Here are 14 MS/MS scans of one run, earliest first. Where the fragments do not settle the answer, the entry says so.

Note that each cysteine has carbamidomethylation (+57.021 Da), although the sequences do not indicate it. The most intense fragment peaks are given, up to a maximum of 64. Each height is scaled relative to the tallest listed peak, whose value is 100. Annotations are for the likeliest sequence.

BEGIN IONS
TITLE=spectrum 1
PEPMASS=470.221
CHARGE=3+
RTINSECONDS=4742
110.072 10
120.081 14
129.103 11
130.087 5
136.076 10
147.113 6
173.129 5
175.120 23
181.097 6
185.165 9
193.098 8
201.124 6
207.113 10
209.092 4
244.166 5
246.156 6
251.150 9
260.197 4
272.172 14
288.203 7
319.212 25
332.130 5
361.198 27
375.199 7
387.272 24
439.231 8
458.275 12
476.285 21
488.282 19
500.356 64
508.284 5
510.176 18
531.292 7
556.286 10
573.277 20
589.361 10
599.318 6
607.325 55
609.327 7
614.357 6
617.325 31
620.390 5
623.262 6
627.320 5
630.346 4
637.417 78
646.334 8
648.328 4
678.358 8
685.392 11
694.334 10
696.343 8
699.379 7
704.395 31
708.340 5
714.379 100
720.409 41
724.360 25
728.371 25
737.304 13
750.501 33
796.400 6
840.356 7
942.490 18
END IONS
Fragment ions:
175.12	y1
361.20	y2
573.28	y4
510.18	b4
623.26	b5
737.30	b6
110.07	H immonium
Interpretation: HPDCINVPDWR
Estimated confidence: strong
Calculated monoisotopic mass: 1407.6354 Da
Protein: Cell migration-inducing and hyaluronan-binding protein (CEMIP, Q8WUJ3)
Location: 983-993

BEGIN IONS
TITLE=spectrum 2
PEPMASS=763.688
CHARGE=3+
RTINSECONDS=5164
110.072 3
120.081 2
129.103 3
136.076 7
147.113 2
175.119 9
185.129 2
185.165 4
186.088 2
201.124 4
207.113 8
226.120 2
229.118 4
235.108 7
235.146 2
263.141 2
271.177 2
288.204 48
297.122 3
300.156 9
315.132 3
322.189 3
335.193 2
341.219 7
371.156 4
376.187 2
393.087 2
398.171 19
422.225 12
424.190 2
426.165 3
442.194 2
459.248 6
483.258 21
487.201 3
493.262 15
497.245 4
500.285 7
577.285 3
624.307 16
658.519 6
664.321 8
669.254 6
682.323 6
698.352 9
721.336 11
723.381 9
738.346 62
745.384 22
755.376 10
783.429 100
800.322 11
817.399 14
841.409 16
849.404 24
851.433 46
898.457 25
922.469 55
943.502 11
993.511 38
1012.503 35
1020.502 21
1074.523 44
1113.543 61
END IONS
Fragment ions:
147.11	y1
335.19	y3
422.23	y4
493.26	y5
624.31	y6
738.35	y7
851.43	y8
922.47	y9
993.51	y10
235.11	b2
398.17	b3
497.25	b4
682.32	b6
129.10	y1-H2O
664.32	b6-H2O
207.11	a2
297.12	int. GQE-H2O
315.13	int. GQE
120.08	F immonium
136.08	Y immonium
Interpretation: SFYVGQEGQGNEAAINMASTSK
Estimated confidence: very strong
Calculated monoisotopic mass: 2288.0379 Da
Protein: Putative vacuolar ATP synthase subunit d (BN1205_075430, A0A125YPI3)
Location: 305-326

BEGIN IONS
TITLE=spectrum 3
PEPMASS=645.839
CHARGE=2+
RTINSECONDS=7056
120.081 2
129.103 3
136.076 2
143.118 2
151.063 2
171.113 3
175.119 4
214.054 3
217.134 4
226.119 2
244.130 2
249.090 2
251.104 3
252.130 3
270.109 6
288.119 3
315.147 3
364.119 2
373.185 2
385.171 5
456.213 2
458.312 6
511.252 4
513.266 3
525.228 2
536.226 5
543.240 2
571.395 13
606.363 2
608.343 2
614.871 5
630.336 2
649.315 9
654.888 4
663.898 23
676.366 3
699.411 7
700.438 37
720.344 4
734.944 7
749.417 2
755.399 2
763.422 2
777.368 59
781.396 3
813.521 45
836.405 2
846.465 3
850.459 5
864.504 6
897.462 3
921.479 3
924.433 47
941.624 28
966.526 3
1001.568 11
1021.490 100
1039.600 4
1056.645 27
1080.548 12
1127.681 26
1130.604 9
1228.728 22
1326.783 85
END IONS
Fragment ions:
175.12	y1
536.23	y4
649.32	y5
720.34	y6
777.37	y7
924.43	y8
1021.49	y9
511.25	y9++
171.11	b2
143.12	a2
373.19	int. PFGA
120.08	F immonium
Interpretation: GIVPFGAINCSR
Estimated confidence: very strong
Calculated monoisotopic mass: 1289.6550 Da
Protein: DnaJ domain-containing protein (BN1205_044750, V4ZD10)
Location: 321-332
Likely interfering peptide: TM[Oxidation]DTAAPTADKLEIAIVR/3 at m/z 644.68, with b2 249.09, b3 364.12, y4 458.31, y5 571.40, y6 700.44, y7 813.52, y9 1056.65, y10 1127.68, y11 1228.73

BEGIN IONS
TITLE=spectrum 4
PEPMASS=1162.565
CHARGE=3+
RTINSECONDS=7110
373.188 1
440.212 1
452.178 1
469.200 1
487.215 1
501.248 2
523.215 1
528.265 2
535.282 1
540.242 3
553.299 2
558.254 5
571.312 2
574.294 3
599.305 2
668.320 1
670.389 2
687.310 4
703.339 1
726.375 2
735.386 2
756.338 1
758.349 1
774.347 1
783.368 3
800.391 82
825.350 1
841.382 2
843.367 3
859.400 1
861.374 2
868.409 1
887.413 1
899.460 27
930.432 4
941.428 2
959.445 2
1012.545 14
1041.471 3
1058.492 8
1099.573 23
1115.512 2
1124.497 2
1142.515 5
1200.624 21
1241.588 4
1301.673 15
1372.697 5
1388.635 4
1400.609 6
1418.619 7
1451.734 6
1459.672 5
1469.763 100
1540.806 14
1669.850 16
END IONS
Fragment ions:
574.29	y5
703.34	y6
800.39	y7
899.46	y8
1012.55	y9
1099.57	y10
1200.62	y11
1301.67	y12
1372.70	y13
1469.76	y14
735.39	y14++
1540.81	y15
1669.85	y16
487.22	b5
558.25	b6
930.43	b9
1058.49	b10
1115.51	b11
1418.62	b14
783.37	y7-NH3
726.38	y14-H2O++
469.20	b5-H2O
540.24	b6-H2O
1041.47	b10-NH3
1400.61	b14-H2O
373.19	int. PFQ
501.25	int. PFQQ
528.27	int. PTTVE
571.31	int. PATTSL
599.31	int. PTTVEA
687.31	int. PFQQGE
Interpretation: ATAQDAPFQQGESSPTTVEAPATTSLVPEQSSPR
Estimated confidence: very strong
Calculated monoisotopic mass: 3484.6594 Da
Protein: Nuclear transport factor 2 (Ntf2) domain-containing protein (BN1205_103690, B9PP21)
Location: 348-381

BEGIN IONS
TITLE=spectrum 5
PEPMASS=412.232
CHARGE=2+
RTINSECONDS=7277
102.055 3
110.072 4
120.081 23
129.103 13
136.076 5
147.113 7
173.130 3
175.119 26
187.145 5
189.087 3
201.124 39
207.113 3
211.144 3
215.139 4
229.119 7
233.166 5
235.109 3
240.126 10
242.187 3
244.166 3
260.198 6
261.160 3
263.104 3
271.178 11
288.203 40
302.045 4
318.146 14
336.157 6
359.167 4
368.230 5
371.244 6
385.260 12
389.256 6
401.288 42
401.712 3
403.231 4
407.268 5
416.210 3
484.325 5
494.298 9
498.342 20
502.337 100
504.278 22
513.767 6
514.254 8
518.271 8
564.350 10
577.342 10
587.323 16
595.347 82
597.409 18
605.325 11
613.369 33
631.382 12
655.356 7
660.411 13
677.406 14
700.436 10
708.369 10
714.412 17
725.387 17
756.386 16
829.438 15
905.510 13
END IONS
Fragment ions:
147.11	y1
260.20	y2
407.27	y3
494.30	y4
595.35	y5
229.12	b2
129.10	y1-H2O
242.19	y2-H2O
389.26	y3-H2O
577.34	y5-H2O
201.12	a2
403.23	precursor-H2O++
318.15	int. TSF-H2O
336.16	int. TSF
120.08	F immonium
Interpretation: DITSFLK
Estimated confidence: very strong
Calculated monoisotopic mass: 822.4487 Da
Protein: Cytochrome P450 2U1 (CYP2U1, Q7Z449)
Location: 293-299

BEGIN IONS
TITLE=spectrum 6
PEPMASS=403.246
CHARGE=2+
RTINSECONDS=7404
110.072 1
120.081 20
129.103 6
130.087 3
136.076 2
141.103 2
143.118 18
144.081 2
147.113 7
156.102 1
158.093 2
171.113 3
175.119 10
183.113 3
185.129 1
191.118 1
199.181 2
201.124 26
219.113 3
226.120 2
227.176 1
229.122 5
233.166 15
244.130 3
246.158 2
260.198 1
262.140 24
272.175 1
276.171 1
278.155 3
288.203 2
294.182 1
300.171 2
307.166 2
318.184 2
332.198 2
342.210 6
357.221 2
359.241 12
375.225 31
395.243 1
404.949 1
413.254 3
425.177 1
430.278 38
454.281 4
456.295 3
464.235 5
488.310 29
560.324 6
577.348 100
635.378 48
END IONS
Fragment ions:
147.11	y1
262.14	y2
375.23	y3
488.31	y4
635.38	y5
171.11	b2
318.18	b3
129.10	y1-H2O
130.09	y1-NH3
244.13	y2-H2O
300.17	b3-H2O
413.25	b4-H2O
143.12	a2
199.18	int. LI-CO
227.18	int. LI
120.08	F immonium
Interpretation: GLFLIDK
Estimated confidence: very strong
Calculated monoisotopic mass: 804.4745 Da
Protein: Peroxiredoxin (BN1205_006520, A0A0F7V741)
Location: 127-133

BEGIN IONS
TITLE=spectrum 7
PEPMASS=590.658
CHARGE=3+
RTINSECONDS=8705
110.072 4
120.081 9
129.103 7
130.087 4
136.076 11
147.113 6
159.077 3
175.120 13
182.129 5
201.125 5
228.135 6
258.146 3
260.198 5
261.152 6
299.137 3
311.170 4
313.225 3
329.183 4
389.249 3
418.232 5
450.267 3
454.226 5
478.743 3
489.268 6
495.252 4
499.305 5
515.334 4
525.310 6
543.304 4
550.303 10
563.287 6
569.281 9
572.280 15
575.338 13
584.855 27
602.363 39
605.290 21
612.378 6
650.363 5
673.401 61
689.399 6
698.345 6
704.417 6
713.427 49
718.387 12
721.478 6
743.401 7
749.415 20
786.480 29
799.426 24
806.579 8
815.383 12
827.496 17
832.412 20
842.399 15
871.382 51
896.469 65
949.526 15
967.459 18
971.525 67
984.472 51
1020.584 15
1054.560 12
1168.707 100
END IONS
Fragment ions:
175.12	y1
515.33	y4
602.36	y5
673.40	y6
786.48	y7
713.43	y12++
871.38	b8
984.47	b9
704.42	y12-H2O++
299.14	b6-NH3++
967.46	b9-NH3
311.17	int. SQL-H2O
329.18	int. SQL
Interpretation: GGDDLRQELLASQLVR
Estimated confidence: strong
Calculated monoisotopic mass: 1768.9432 Da

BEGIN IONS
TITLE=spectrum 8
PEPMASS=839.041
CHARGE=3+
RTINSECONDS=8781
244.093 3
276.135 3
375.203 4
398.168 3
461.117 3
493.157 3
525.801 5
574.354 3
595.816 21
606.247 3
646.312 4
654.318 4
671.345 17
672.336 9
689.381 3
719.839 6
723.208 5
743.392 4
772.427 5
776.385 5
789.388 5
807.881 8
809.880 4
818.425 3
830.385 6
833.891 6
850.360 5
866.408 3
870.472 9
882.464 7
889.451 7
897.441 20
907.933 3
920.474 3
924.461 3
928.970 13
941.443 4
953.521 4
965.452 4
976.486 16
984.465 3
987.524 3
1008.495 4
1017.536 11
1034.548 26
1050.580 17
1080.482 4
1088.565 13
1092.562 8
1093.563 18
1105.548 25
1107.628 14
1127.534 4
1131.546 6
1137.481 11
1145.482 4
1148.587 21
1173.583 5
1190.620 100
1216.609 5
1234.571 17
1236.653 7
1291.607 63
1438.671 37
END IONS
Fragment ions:
574.35	y5
689.38	y6
818.43	y7
889.45	y8
976.49	y9
1105.55	y10
1234.57	y11
1291.61	y12
646.31	y12++
1438.67	y13
719.84	y13++
776.39	y14++
833.89	y15++
1137.48	y20++
461.12	int. DDDD
493.16	int. DDDF
Interpretation: AAVDDDDFDLFGEESAEDKEAVK
Estimated confidence: very strong
Calculated monoisotopic mass: 2514.0922 Da
Protein: EF-1 guanine nucleotide exchange domain-containing protein (BN1205_070700, B9PQK6)
Location: 32-54

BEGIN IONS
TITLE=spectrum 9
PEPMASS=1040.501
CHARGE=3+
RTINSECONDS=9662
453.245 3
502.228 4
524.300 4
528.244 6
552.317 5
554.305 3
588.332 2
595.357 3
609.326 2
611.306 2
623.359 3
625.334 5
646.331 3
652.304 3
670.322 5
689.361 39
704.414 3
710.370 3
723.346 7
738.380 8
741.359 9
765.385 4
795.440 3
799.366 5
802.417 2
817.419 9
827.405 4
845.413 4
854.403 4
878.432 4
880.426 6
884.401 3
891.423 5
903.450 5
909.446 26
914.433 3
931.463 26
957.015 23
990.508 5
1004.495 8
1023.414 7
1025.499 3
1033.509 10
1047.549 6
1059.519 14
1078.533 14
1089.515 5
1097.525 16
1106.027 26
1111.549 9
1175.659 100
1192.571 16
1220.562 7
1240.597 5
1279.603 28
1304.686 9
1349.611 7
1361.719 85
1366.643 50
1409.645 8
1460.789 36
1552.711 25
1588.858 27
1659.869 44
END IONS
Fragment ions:
689.36	y7
817.42	y8
931.46	y9
1078.53	y10
1192.57	y11
1279.60	y12
1366.64	y13
1552.71	y14
1106.03	y20++
670.32	b9
741.36	b10
909.45	b12
914.43	y9-NH3
1349.61	y13-NH3
1097.53	y20-NH3++
652.30	b9-H2O
723.35	b10-H2O
891.42	b12-H2O
Interpretation: AGASPSAGAAPAPPTYSLWSSNFNQPATASSR
Estimated confidence: strong
Calculated monoisotopic mass: 3118.4744 Da
Protein: Putative collagen alpha-1(III) chain, related protein (BN1205_097300, A0A125YIJ7)
Location: 2374-2405

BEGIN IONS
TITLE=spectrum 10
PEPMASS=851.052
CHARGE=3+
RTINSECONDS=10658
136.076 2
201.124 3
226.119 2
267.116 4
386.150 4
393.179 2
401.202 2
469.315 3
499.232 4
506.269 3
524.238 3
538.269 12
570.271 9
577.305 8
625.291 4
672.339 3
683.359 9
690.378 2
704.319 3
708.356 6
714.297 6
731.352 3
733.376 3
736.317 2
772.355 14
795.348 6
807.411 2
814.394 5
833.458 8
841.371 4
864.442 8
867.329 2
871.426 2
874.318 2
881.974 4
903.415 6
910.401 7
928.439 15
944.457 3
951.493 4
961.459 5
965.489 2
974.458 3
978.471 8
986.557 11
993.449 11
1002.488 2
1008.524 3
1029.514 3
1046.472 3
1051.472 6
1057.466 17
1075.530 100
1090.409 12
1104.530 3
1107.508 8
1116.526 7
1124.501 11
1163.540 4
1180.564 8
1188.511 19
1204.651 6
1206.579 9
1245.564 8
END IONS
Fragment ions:
393.18	y3
506.27	y4
577.31	y5
690.38	y6
978.47	y8
1075.53	y9
538.27	y9++
714.30	b6
874.32	b7
1090.41	b9
961.46	y8-NH3
974.46	y17-H2O++
267.12	a2
386.15	int. PQC
499.23	int. LPQC
570.27	int. PQCIA
683.36	int. PQCIAL
136.08	Y immonium
Interpretation: YMAGYQCTDATTLPQCIALMDK
Estimated confidence: strong
Calculated monoisotopic mass: 2550.1263 Da

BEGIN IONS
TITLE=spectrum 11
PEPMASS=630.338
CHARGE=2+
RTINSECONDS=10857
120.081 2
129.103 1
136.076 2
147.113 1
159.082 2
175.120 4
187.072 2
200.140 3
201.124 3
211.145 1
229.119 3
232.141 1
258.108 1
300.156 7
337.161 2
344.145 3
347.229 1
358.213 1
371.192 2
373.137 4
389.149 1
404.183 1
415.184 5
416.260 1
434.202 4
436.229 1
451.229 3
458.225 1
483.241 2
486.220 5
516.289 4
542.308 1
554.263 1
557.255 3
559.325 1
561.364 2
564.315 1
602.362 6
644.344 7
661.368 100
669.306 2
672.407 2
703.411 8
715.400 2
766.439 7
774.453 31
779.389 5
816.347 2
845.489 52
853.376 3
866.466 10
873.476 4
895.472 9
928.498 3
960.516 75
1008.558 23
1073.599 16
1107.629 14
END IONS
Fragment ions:
175.12	y1
451.23	y3
564.32	y4
661.37	y5
774.45	y6
845.49	y7
960.52	y8
1073.60	y9
187.07	b2
300.16	b3
415.18	b4
486.22	b5
434.20	y3-NH3
644.34	y5-NH3
458.23	a5
201.12	int. DI-CO
211.15	int. LP
229.12	int. DI
344.15	int. DID
358.21	int. PIF
120.08	F immonium
Interpretation: ADIDALPIFER
Estimated confidence: very strong
Calculated monoisotopic mass: 1258.6558 Da
Protein: Amidohydrolase domain-containing protein (BN1205_034800, A0A125YWW1)
Location: 170-180
Likely interfering peptide: NLDVDNLVIEHIQVNR/3 at m/z 631.01, with y4 516.29, b5 557.26, y7 895.47, y8 1008.56, y9 1107.63

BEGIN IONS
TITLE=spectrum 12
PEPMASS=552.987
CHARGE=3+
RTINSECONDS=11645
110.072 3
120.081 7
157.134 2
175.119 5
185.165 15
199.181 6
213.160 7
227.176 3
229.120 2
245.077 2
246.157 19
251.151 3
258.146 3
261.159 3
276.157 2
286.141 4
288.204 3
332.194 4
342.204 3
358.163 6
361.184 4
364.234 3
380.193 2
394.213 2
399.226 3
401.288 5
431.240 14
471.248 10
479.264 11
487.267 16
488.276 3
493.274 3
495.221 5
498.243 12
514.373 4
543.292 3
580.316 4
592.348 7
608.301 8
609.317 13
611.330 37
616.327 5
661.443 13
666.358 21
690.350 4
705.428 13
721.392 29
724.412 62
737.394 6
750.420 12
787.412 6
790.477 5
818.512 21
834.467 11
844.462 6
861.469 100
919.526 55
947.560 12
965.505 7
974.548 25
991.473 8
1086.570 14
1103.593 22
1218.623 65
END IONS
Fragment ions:
175.12	y1
246.16	y2
361.18	y3
498.24	y4
611.33	y5
724.41	y6
861.47	y7
431.24	y7++
974.55	y8
1103.59	y9
1218.62	y10
666.36	y11++
213.16	b2
479.26	y8-NH3++
1086.57	y9-NH3
543.29	y9-H2O++
185.17	a2
199.18	int. II-CO
227.18	int. II
229.12	int. ID
245.08	int. DE
251.15	int. IH
342.20	int. IID
358.16	int. IDE
364.23	int. IHL
380.19	int. EIH
471.25	int. IIDE
495.22	int. DEIH
110.07	H immonium
Interpretation: LVIIDEIHLLHDAR
Estimated confidence: very strong
Calculated monoisotopic mass: 1655.9359 Da
Protein: Putative activating signal cointegrator 1 complex subunit 3 family 1 ASCC3L1 (BN1205_063760, A0A125YK31)
Location: 665-678
Likely interfering peptide: DAVLLLFANK/2 at m/z 552.33, with y2 261.16, b3 286.14, y3 332.19, b4 399.23, y5 592.35, y6 705.43, y7 818.51

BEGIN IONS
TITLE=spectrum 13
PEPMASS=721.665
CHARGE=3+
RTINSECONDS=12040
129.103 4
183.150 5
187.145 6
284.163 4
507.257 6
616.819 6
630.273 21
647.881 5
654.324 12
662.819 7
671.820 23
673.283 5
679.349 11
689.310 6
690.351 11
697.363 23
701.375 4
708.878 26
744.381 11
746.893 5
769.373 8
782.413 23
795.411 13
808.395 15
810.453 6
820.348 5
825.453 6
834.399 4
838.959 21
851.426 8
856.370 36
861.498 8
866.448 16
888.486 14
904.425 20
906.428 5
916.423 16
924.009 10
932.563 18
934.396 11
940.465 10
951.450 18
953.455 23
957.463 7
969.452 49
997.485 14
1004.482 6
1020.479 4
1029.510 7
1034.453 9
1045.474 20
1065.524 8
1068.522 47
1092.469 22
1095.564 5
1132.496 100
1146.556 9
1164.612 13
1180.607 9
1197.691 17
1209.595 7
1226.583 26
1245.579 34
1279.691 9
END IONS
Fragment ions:
630.27	b6
856.37	b8
969.45	b9
1068.52	b10
951.45	b9-H2O
Interpretation: KGDDDVPELVQNFEDVSEQ
Estimated confidence: weak

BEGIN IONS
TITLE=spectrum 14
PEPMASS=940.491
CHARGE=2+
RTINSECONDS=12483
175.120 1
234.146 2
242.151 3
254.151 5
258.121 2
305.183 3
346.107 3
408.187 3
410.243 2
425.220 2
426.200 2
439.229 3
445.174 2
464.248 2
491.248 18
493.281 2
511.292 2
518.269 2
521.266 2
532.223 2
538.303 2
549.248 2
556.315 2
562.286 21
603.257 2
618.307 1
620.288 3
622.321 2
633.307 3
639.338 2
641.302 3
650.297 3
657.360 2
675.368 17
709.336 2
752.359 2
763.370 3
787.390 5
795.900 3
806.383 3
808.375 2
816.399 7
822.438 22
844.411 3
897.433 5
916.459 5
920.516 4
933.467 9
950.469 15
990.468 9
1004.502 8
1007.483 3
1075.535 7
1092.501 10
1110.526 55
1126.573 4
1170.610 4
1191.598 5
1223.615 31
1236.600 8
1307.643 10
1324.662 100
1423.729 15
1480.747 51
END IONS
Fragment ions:
234.15	y2
305.18	y3
491.25	y5
562.29	y6
675.37	y7
822.44	y8
1110.53	y10
1223.62	y11
1324.66	y12
1423.73	y13
1480.75	y14
556.32	b6
657.36	b7
933.47	y9-NH3
1307.64	y12-NH3
795.90	y15-H2O++
254.15	b3-H2O
439.23	b5-H2O
538.30	b6-H2O
242.15	int. IQ
549.25	int. LCQF
Interpretation: GTIQGVTLCQFLAGEASK
Estimated confidence: strong
Calculated monoisotopic mass: 1878.9509 Da

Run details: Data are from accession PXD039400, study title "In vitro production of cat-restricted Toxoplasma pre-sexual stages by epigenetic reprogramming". Species listed for the study: Homo sapiens and Toxoplasma gondii RH. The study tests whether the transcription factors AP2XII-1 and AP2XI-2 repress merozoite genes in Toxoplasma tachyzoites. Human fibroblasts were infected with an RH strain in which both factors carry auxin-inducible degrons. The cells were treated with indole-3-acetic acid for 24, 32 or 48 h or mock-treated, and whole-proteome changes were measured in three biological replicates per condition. Sample details: strain: RH AP2XII-1 mAID / AP2XI-2 mAID; material: infected human foreskin fibroblast cells; genotype: AP2XII-1 and AP2XI-2 conditional double knockdown (auxin-inducible degron); treatment: indole-3-acetic acid (AP2 depletion); time: 48 h; medium: DMEM with 10% fetal bovine serum. The proteins had been digested by trypsin. Recorded on Q Exactive HF.